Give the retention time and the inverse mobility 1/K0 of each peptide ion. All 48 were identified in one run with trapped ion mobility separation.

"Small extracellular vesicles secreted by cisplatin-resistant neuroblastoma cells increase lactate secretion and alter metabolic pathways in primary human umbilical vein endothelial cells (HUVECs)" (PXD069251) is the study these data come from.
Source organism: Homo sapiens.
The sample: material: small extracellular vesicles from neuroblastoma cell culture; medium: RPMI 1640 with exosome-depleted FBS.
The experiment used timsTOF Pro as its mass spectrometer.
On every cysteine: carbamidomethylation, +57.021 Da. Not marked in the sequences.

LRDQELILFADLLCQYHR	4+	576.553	50.9	0.825
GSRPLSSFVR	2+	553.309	17.7	0.881
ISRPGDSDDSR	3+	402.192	7.9	0.691
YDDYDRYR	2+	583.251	12.1	0.885
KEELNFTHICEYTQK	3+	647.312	24.9	0.827
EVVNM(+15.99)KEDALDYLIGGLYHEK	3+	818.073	44.8	1.048
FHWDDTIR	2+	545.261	24.9	0.881
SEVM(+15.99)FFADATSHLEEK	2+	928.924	35.2	1.187
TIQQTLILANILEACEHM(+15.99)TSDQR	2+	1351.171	47.9	1.408
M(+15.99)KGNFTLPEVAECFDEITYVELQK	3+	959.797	53.7	1.009
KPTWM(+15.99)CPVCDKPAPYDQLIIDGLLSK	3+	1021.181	45.4	1.041
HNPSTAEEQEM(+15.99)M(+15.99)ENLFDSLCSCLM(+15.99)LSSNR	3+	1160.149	46.0	1.060
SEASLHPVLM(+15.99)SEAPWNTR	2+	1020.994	30.5	1.150
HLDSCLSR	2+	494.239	10.2	0.831
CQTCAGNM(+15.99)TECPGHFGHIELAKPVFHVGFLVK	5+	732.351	36.9	1.001
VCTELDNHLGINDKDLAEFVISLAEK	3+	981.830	55.5	1.039
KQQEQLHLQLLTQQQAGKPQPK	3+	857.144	20.6	1.057
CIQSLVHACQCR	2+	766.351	17.1	1.062
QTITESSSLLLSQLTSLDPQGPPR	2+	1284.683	53.6	1.283
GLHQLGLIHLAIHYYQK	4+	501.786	33.8	0.807
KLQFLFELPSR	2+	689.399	41.9	0.966
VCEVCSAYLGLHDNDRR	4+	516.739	21.4	0.791
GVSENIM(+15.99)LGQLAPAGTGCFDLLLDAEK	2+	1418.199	54.1	1.372
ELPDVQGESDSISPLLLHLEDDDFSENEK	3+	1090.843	50.1	1.053
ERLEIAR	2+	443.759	11.8	0.796
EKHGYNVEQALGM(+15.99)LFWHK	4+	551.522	41.1	0.812
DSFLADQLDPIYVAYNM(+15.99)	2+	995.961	57.3	1.134
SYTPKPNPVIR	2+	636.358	15.4	0.930
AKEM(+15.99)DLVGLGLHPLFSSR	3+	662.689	37.4	0.927
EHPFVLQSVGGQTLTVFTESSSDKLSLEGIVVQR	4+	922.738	50.8	1.144
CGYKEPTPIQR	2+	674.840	12.9	0.944
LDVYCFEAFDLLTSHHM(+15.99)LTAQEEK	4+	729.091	46.8	0.954
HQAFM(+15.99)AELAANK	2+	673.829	15.3	0.952
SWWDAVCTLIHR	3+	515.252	51.3	0.784
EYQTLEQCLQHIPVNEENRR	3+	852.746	30.8	0.957
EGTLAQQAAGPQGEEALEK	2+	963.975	22.7	1.128
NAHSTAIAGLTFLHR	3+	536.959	28.1	0.851
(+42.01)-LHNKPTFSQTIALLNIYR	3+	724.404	46.2	0.893
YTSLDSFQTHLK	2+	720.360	25.5	1.007
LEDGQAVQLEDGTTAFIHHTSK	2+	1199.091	30.1	1.234
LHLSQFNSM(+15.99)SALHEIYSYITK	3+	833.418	46.3	0.952
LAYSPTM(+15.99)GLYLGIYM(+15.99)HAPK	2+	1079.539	38.6	1.293
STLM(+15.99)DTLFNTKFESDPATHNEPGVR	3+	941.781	33.7	1.048
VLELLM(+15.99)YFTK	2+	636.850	51.5	0.943
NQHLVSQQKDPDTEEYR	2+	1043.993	11.5	1.133
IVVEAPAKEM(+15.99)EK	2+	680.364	12.8	1.009
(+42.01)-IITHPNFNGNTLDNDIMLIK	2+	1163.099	50.6	1.245
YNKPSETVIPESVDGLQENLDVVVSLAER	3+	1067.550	55.0	1.042